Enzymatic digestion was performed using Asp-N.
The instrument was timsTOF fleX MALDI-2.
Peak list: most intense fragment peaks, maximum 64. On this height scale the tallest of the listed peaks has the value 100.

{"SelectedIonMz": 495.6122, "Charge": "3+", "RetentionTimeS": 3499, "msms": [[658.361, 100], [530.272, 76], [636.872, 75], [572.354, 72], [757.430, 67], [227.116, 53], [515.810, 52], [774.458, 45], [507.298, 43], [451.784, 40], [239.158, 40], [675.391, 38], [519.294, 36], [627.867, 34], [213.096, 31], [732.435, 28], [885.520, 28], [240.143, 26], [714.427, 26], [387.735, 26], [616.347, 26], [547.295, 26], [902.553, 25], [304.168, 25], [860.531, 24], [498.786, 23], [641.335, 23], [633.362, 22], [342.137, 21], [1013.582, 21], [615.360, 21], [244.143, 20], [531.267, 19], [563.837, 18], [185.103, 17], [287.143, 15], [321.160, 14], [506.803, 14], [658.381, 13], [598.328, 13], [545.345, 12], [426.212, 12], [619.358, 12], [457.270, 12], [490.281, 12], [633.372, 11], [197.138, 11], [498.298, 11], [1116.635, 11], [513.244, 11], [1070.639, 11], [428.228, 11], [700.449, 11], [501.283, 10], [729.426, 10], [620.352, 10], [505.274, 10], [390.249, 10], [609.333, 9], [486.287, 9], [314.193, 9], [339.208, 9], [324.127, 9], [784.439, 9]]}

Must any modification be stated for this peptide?
No modification to report.

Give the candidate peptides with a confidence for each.
DPEIQKVKSRER, near certain

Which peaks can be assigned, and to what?
SR internal = 244.143, y6++ = 387.735, y7++ = 451.784, y11+++ = 457.270, y8-H2O++ = 506.803, y8-NH3++ = 507.298, y8++ = 515.810, y4-NH3 = 530.272, y4 = 547.295, y9-NH3++ = 563.837, y9++ = 572.354, y10-H2O++ = 627.867, y10++ = 636.872, y5-NH3 = 658.361, y5 = 675.391, y6-NH3 = 757.430, y6 = 774.458, y7-NH3 = 885.520, y7 = 902.553, y8-NH3 = 1013.582